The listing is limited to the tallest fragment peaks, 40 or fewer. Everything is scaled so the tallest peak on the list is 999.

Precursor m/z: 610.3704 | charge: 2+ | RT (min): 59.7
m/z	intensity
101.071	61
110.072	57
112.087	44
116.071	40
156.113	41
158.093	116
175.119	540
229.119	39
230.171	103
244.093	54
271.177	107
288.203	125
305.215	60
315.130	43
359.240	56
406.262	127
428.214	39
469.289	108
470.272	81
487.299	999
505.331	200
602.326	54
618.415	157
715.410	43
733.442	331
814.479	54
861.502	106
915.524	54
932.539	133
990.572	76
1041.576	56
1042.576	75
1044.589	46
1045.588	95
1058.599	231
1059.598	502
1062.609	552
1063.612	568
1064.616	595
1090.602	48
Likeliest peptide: [+304.2071]-TVLDQALR (secure)
PTMs: a TMTpro tag on the N-terminus
Elemental formula: C47[13C]7H95N13[15N]2O16
Calculated monoisotopic mass: 1218.7257 Da
Precursor error: +0.5 ppm
Cleavages seen: 7 of 7
From protein: Activating signal cointegrator 1 complex subunit 3 (ASCC3, Q8N3C0)
Taxon: Homo sapiens
Precursor neutral mass: 1218.726 Da
Peak identities: {"y4+": 487.299, "y1+": 175.119, "b4+": 733.442, "b2+": 505.331, "b3+": 618.415, "b6+": 932.539, "b1+": 406.262, "y2+": 288.203, "y1-NH3+": 158.093, "y4-H2O+": 469.289, "y2-NH3+": 271.177, "b5+": 861.502, "y4-NH3+": 470.272, "Imm-Q": 101.071, "cleaved tag": 305.215, "y3+": 359.240, "y5+": 602.326, "y7+": 814.479, "int(DQ)": 244.093, "Imm-R-NH3": 112.087, "int(DQA)": 315.130, "y6+": 715.410, "int(LD)": 229.119, "int(LDQA)": 428.214}

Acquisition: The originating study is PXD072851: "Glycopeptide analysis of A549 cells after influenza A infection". Recorded for this sample: organism: Homo sapiens; influenza A virus; strain: A549; material: cells; fraction: F13. Proteolytic enzyme: trypsin. Fragmentation was carried out by HCD.